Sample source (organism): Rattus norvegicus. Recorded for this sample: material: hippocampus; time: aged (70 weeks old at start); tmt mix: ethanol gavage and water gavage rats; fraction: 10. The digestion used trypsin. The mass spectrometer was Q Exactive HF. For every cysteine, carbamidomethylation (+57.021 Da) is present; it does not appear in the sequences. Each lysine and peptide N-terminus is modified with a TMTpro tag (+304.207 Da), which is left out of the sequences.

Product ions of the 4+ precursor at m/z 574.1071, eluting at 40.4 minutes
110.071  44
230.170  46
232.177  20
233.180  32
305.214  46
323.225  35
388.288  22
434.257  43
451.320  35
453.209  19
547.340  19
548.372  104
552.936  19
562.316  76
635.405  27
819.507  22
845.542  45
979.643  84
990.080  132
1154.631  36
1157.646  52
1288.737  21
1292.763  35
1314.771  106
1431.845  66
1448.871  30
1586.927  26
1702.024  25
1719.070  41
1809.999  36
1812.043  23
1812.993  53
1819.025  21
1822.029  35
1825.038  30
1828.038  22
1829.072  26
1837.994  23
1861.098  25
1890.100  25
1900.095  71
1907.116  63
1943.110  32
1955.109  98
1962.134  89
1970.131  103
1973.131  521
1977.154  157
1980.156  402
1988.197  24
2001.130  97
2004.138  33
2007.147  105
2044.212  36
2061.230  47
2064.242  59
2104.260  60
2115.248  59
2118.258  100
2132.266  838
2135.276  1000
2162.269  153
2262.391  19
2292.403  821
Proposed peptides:
1. EIKPSERPLSPK [0.90]
PTMs: only the fixed ones
Molecular formula: C85[13C]21H180N20[15N]6O28
Monoisotopic mass: 2292.3987 Da
Bonds covered: 8 of 11
Residues whose order the peaks leave open: P4-E6, P8-L9
Identified fragments: 1314.77 -> y9, 548.37 -> y2, 979.64 -> b3, 1431.85 -> b7-NH3, 305.21 -> cleaved tag, 845.54 -> y5, 434.26 -> b1, 451.32 -> y1, 1292.76 -> b6, 1448.87 -> b7, 635.41 -> y3, 547.34 -> b2